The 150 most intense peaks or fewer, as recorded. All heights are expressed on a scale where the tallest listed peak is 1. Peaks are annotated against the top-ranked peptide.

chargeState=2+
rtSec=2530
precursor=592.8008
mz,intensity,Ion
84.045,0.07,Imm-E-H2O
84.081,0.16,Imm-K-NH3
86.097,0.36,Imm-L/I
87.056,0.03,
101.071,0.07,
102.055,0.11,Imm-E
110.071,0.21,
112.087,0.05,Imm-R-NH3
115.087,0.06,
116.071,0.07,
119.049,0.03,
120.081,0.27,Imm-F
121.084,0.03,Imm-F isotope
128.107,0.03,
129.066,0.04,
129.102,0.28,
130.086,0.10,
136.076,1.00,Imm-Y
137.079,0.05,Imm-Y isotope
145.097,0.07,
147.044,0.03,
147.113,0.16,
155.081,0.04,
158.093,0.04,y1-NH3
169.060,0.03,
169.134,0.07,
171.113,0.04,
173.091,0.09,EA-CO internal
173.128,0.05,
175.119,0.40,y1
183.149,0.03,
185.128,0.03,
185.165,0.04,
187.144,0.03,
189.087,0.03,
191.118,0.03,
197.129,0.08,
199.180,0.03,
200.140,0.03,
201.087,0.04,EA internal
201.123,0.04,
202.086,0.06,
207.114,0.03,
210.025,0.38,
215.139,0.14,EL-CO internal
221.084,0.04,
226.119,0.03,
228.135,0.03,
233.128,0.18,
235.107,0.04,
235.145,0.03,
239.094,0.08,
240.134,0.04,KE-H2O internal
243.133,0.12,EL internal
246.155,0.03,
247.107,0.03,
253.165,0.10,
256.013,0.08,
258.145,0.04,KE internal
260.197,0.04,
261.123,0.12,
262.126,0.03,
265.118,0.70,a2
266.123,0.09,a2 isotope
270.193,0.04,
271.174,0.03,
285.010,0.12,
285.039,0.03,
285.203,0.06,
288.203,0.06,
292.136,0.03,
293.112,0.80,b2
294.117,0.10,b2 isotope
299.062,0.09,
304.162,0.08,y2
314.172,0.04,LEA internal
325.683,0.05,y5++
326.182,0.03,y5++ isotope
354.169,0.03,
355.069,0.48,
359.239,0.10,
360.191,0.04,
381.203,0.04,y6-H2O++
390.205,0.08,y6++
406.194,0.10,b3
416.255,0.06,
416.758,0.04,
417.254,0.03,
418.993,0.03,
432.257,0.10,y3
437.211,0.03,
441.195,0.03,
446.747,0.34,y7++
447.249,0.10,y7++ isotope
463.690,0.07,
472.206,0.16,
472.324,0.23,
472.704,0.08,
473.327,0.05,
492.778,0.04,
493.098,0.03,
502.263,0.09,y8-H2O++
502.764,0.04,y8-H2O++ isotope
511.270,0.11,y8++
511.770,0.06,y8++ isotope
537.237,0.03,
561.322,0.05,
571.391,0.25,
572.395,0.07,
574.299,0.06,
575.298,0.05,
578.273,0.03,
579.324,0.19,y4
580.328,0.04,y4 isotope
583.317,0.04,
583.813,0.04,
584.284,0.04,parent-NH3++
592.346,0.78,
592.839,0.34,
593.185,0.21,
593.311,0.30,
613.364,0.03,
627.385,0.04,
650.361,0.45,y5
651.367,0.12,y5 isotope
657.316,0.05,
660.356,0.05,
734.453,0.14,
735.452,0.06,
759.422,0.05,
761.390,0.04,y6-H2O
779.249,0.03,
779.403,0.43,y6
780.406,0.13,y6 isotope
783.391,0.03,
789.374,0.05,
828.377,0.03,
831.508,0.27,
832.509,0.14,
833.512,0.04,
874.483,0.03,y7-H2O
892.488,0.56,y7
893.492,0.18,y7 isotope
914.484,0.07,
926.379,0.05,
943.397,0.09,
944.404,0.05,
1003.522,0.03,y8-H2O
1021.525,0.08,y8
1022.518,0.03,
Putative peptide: YELEAFKER (confidence 99%)
Molecular formula: C54H81N13O17
Calculated mass: 1183.5873 Da
Matched intensity: 49%
Bonds covered: 8 of 8
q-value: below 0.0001
Organism: Mus musculus
Precursor neutral mass: 1183.587 Da
Order taken from the database: none

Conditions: The analysed material came from Mus musculus. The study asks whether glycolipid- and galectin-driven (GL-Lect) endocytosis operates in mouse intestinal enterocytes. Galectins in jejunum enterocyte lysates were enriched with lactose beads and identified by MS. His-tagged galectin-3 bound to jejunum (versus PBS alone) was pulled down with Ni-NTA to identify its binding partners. The protease here was trypsin. MS/MS fragmentation: HCD.